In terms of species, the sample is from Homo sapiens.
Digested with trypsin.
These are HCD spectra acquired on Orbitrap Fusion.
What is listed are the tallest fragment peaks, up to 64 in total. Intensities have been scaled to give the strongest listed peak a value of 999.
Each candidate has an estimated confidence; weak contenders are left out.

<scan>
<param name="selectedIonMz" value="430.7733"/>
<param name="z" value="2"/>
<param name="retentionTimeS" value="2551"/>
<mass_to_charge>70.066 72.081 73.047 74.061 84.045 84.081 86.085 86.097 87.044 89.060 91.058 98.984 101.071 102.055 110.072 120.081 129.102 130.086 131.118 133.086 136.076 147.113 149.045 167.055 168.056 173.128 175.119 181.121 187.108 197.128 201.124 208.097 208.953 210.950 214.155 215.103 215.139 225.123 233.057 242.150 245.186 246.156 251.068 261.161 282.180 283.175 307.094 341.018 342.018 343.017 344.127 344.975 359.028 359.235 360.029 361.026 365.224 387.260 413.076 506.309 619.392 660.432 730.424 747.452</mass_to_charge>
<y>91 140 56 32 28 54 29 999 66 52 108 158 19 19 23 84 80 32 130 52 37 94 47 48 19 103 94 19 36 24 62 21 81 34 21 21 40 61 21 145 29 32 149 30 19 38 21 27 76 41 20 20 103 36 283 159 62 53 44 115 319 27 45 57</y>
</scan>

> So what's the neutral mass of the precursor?
859.532 Da, calculated as (m/z − 1.00728) × 2.

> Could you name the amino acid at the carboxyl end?
The residue is arginine (R).

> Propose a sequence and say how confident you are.
1. IQLFLAR - 0.98

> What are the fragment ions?
86.097 L/I immonium; 619.392 y5; 242.150 b2; 506.309 y4; 175.119 y1; 120.081 F immonium; 225.123 b2-NH3; 747.452 y6; 730.424 y6-NH3; 246.156 y2; 84.045 Q-NH3 immonium; 214.155 a2; 101.071 Q immonium

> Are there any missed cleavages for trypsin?
Count: 0.

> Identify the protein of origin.
THO complex subunit 1 (THOC1, Q96FV9), residues 159 to 165.

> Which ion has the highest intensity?
m/z 86.097 = L/I immonium; the immonium ion of leucine or isoleucine.